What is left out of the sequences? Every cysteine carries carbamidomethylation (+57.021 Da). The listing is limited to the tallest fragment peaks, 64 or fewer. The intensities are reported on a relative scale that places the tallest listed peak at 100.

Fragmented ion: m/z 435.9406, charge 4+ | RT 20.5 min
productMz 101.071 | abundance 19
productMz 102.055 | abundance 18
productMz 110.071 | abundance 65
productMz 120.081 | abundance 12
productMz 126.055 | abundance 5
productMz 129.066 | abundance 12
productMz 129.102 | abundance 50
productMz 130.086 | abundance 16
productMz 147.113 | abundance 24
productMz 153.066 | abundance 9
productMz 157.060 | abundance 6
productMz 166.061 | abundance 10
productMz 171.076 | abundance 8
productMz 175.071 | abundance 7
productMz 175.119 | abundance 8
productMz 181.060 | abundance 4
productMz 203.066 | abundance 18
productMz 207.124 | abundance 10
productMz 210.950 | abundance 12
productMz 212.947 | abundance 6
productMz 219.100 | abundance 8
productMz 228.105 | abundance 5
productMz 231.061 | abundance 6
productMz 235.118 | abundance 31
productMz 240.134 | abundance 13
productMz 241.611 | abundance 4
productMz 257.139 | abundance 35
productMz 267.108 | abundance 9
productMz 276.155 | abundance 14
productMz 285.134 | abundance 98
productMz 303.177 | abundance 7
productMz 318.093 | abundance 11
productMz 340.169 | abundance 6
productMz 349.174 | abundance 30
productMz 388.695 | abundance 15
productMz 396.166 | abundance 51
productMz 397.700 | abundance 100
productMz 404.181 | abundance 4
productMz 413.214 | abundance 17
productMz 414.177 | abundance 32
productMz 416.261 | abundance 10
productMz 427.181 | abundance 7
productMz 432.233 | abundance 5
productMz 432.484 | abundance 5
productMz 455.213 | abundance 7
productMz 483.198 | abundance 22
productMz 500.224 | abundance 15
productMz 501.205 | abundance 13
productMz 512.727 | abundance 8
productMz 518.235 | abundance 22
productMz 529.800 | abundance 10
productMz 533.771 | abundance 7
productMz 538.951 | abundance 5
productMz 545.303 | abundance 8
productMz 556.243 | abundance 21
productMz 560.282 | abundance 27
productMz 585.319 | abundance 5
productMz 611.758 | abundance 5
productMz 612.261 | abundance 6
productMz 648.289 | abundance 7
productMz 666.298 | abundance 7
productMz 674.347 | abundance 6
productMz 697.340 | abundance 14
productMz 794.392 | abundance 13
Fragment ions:
| m/z | ion |
|---|---|
| 101.071 | imm Q |
| 102.055 | imm E |
| 110.071 | imm H |
| 120.081 | imm F |
| 129.102 | y1-H2O+ |
| 130.086 | y1-NH3+ |
| 147.113 | y1+ |
| 175.071 | int SD-CO |
| 203.066 | int SD |
| 207.124 | int PH-CO |
| 231.061 | int DD |
| 235.118 | int PH |
| 257.139 | a2+ |
| 267.108 | int HE |
| 276.155 | y2+ |
| 285.134 | b2+ |
| 318.093 | int SDD |
| 340.169 | y5-H2O++ |
| 349.174 | y5++ |
| 388.695 | y6-H2O++ |
| 396.166 | b3-H2O+ |
| 397.700 | y6++ |
| 413.214 | y3+ |
| 414.177 | b3+ |
| 455.213 | y7++ |
| 483.198 | b4-H2O+ |
| 501.205 | b4+ |
| 512.727 | y8++ |
| 556.243 | y9++ |
| 560.282 | y4+ |
| 611.758 | y10-NH3++ |
| 612.261 | y10-NH3++ 13C |
| 648.289 | int PHFHE |
| 697.340 | y5+ |
| 794.392 | y6+ |
First choice: HFESQSDDPHFHEK with an M+1 precursor
ID confidence: 90%
Mods: none
Elemental formula: C76H102N22O26
Calculated monoisotopic mass: 1738.7336 Da
Share of listed intensity explained: 78%
Bond coverage: 12 of 13
From protein: Caspase-7 (CASP7, P55210)
Protein's organism: Homo sapiens
Precursor neutral mass: 1739.733 Da (M+1 peak)
Order taken from the database: H1-F2

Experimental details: organism=Homo sapiens. Conditions of this sample: method: strong cation exchange fractionation; extract: strong cation exchange peptide fraction; fraction: SCX fraction X. Protease: trypsin. The method of fragmentation was HCD.